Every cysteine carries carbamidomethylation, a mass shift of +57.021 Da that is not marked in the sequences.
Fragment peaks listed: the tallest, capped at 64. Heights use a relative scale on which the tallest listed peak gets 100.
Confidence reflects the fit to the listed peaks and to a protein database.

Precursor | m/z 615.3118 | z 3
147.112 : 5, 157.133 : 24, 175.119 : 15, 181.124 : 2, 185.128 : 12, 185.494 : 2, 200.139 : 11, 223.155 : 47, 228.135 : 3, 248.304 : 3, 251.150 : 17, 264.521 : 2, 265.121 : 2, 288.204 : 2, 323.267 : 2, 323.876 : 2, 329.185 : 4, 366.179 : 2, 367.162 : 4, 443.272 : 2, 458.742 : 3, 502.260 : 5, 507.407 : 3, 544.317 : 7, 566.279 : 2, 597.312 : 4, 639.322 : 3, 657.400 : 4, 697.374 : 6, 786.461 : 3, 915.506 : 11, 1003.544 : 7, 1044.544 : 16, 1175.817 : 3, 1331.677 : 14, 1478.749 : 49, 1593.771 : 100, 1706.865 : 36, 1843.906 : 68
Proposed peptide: HIDFSLQSPYGGGRPGR [confident]
Modifications: none
Monoisotopic mass: 1842.9125 Da
Error: +0.6 ppm
Explained intensity: 71%
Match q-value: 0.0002
From protein: Small ribosomal subunit protein uS4 (rps-9, Q20228)
Protein positions: 155-171
Taxon: Caenorhabditis elegans
Order not shown by the fragments: S5-L6, P9-G16
Fragment assignments: 175.119 y1; 223.155 a2; 251.150 b2; 366.179 b3; 458.742 y9^2; 502.260 y10^2; 566.279 y11^2; 639.322 y7-NH3; 1331.677 y13; 1478.749 y14; 1593.771 y15; 1706.865 y16; 1843.906 parent

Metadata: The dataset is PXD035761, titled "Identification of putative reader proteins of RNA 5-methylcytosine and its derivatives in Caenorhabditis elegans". Taxonomy: Caenorhabditis elegans. Sample details: material: whole worm lysate, RNA bait pulldown; time: gravid adult; medium: NGM plates with E. coli HB101. The protein sample was treated with trypsin for digestion. The peptides were measured on Q Exactive. The software merged each recognised isotope cluster into one peak at charge 1.